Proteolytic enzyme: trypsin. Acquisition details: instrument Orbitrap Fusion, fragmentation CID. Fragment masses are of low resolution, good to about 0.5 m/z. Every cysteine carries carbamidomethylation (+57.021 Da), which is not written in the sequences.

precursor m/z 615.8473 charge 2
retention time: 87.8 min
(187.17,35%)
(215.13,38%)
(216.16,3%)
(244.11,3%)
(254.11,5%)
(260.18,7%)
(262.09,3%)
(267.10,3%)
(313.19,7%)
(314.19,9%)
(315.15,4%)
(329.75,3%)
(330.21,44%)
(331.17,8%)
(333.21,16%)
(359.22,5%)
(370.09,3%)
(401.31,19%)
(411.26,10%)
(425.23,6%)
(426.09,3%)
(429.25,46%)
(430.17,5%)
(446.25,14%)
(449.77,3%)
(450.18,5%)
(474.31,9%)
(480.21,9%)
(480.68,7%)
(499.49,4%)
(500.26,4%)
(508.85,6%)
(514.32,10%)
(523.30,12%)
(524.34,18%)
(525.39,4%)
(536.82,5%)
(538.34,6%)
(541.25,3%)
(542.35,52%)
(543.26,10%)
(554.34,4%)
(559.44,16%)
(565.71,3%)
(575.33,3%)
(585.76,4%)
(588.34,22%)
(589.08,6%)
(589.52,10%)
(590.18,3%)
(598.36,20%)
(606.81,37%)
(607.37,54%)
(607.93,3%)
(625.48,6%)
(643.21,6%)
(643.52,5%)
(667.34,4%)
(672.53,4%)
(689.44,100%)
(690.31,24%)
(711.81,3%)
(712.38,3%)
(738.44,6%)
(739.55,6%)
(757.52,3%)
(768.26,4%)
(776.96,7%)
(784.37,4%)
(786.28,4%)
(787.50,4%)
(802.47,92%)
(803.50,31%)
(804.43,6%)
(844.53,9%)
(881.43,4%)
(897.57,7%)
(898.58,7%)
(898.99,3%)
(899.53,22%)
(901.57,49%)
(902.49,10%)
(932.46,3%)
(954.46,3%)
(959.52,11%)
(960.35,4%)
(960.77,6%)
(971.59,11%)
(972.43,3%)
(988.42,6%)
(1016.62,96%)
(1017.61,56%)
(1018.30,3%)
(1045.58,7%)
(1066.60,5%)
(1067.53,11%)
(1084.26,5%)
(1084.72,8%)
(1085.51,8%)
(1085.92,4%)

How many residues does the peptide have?
It contains 11 residues.

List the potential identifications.
TLDVLTNDVLK
Reliability: confident, 99%
Not ruled out: -

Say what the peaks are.
187.17 (a2); 215.13 (b2); 260.18 (y2); 330.21 (b3); 359.22 (y3); 401.31 (a4); 411.26 (b4-H2O); 429.25 (b4); 430.17 (b4 isotope); 474.31 (y4); 514.32 (a5); 524.34 (b5-H2O); 525.39 (b5-H2O isotope); 542.35 (b5); 543.26 (b5 isotope); 588.34 (y5); 606.81 (prec-H2O^2); 625.48 (b6-H2O); 643.52 (b6); 689.44 (y6); 690.31 (y6 isotope); 757.52 (b7); 802.47 (y7); 803.50 (y7 isotope); 901.57 (y8); 902.49 (y8 isotope); 954.46 (b9-NH3); 971.59 (b9); 972.43 (b9 isotope); 1016.62 (y9); 1017.61 (y9 isotope); 1066.60 (b10-H2O); 1067.53 (b10-NH3); 1084.72 (b10)

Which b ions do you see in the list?
b2, b3, b4, b5, b6, b7, b9 and b10.

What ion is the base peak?
Ion: y6. m/z: 689.44. Corresponds to the last 6 residues (TNDVLK), charge 1+.